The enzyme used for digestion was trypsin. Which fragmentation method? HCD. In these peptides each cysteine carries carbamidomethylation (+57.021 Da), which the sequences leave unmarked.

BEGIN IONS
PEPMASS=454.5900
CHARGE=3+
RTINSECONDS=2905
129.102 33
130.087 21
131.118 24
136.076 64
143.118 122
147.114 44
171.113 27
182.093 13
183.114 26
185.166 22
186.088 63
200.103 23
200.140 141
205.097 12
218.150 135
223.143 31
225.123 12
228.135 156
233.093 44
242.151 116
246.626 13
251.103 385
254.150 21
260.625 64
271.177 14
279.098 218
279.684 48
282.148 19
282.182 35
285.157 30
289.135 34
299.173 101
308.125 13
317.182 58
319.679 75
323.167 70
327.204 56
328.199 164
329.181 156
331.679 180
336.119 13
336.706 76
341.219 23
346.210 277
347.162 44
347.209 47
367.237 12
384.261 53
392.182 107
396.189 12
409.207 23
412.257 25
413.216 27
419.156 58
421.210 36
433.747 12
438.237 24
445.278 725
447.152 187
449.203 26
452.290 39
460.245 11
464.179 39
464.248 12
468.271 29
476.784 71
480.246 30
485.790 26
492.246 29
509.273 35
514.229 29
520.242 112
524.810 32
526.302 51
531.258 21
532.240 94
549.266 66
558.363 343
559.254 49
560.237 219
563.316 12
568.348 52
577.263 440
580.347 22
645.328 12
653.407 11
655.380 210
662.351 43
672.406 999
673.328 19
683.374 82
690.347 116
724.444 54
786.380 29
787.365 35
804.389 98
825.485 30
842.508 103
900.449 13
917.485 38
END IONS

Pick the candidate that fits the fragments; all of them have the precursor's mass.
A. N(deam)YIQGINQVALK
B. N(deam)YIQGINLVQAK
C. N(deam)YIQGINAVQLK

It is B, N(deam)YIQGINLVQAK.

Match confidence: 90%
Peak annotations: y1-H2O (129.102), y1-NH3 (130.087), imm(Y) (136.076), internal GI-CO (143.118), y1 (147.114), internal GI (171.113), internal QG (186.088), internal QA (200.103), y2-H2O (200.140), y2 (218.150), y4^2 (223.143), internal IN (228.135), internal IQ (242.151), a2 (251.103), b2 (279.098), y5^2 (279.684), internal GIN (285.157), internal IQG (299.173), internal NLV (327.204), y3-H2O (328.199), y3-NH3 (329.181), y6^2 (336.706), internal INL (341.219), y3 (346.210), b3 (392.182), internal IQGI (412.257), internal QGIN (413.216), y4 (445.278), y9^2 (485.790), a4 (492.246), b4 (520.242), a5 (549.266), y5 (558.363), b5-H2O (559.254), b5-NH3 (560.237), b5 (577.263), y6-NH3 (655.380), a6 (662.351), y6 (672.406), b6-NH3 (673.328), b6 (690.347), b7-H2O (786.380), b7-NH3 (787.365), b7 (804.389), y8-NH3 (825.485), y8 (842.508), b8-NH3 (900.449), b8 (917.485)